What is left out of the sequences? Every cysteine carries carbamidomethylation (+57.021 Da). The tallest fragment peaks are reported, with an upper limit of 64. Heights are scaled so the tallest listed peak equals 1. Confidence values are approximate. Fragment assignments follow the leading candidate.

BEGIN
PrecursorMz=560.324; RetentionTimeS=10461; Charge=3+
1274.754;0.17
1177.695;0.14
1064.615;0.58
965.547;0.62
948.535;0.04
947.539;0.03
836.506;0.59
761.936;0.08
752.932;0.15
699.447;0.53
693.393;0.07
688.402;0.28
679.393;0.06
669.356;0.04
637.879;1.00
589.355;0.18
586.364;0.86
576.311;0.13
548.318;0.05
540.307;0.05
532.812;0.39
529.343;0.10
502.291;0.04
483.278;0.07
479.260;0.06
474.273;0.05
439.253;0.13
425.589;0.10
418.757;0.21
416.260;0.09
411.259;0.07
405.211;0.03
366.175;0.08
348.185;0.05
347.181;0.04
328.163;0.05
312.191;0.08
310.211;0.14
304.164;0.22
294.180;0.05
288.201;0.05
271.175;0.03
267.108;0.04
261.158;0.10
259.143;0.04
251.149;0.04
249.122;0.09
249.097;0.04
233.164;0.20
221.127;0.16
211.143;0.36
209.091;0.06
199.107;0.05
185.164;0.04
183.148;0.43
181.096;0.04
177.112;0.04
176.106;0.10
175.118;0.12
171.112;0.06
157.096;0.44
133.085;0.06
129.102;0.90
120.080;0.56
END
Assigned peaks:
m/z 175.12: y1+ +R
m/z 288.20: y2+ +I
m/z 416.26: y3+ +Q
m/z 529.34: y4+ +L
m/z 586.36: y5+ +G
m/z 699.45: y6+ +L
m/z 836.51: y7+ +H
m/z 418.76: y7++
m/z 965.55: y8+ +E
m/z 483.28: y8++
m/z 1064.62: y9+ +V
m/z 532.81: y9++
m/z 1177.70: y10+ +I
m/z 589.36: y10++
m/z 1274.75: y11+ +P
m/z 637.88: y11++
m/z 425.59: y11+++
m/z 688.40: y12++ +T
m/z 761.94: y13++ +F
m/z 157.10: b1+ +[+43.0058]-I
m/z 304.16: b2+ +F
m/z 405.21: b3+ +T
m/z 752.93: b13++
m/z 271.18: y2-NH3+
m/z 947.54: y8-H2O+
m/z 474.27: y8-H2O++
m/z 679.39: y12-H2O++
m/z 129.10: a1+
m/z 171.11: internal LG
m/z 181.10: internal TP-H2O
m/z 183.15: internal PI-CO
m/z 199.11: internal TP
m/z 211.14: internal PI
m/z 221.13: internal FT-CO
m/z 249.10: internal EH-H2O
m/z 249.12: internal FT
m/z 251.15: internal HL
m/z 267.11: internal EH
m/z 294.18: internal TPI-H2O
m/z 310.21: internal PIV
m/z 312.19: internal TPI
m/z 366.18: internal VEH
m/z 411.26: internal TPIV
m/z 439.25: internal PIVE
m/z 479.26: internal IVEH
m/z 576.31: internal PIVEH
m/z 120.08: F immonium
m/z 948.54: y8-H2O+ iso1
Ranked matches: {"[+43.0058]-IFTPIVEHLGLQIR": 0.99}
Modified residues: carbamylation on the N-terminus
Molecular formula: C78H127N21O20
Monoisotopic mass: 1677.9566 Da
Share of listed intensity explained: 91%
Backbone bonds with an ion: 13 of 13
From protein: RNA-binding protein PNO1 (PNO1, Q9NRX1)
Organism: Homo sapiens
Residues whose order the peaks leave open: none

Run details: The sample analysed here came from Homo sapiens. Sample details: run type: fraction series; strain: HEK293; material: cells; dose: 1 mg peptide; fraction: 03. Proteins were subjected to digestion with trypsin. The method of fragmentation was HCD.